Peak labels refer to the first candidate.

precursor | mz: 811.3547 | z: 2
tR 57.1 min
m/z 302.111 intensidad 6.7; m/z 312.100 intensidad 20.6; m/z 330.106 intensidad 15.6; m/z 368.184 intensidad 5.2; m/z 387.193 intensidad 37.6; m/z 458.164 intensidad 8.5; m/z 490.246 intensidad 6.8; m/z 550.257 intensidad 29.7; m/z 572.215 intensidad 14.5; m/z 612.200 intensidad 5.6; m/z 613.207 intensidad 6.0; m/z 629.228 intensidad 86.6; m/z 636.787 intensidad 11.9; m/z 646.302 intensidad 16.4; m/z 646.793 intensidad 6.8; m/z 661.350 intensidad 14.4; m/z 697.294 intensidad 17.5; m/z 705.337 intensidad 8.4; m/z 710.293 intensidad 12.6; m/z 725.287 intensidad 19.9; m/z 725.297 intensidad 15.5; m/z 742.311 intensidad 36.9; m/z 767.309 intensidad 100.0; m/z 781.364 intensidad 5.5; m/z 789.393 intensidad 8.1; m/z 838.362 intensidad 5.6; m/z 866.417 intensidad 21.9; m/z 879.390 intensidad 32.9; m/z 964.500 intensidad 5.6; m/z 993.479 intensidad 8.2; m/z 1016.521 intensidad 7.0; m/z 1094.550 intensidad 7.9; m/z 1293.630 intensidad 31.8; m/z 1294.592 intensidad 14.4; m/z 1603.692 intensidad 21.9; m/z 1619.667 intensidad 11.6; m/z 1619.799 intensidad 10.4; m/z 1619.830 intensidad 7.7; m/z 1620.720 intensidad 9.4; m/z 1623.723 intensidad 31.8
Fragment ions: 767.309 (y6) | 629.228 (b6) | 387.193 (y3) | 742.311 (b7) | 550.257 (y4) | 312.100 (b3-H2O) | 330.106 (b3) | 725.297 (b7-NH3) | 572.215 (b5) | 710.293 (y5) | 458.164 (b4) | 993.479 (y8) | 646.793 (y11++) | 302.111 (a3) | 612.200 (b6-NH3) | 838.362 (b8-NH3)
Top hit: C(pyrocam)SVQNGLLGC(cam)YPDR - moderate
Measured neutral mass: 1620.695 Da

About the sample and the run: Proteins were digested with trypsin.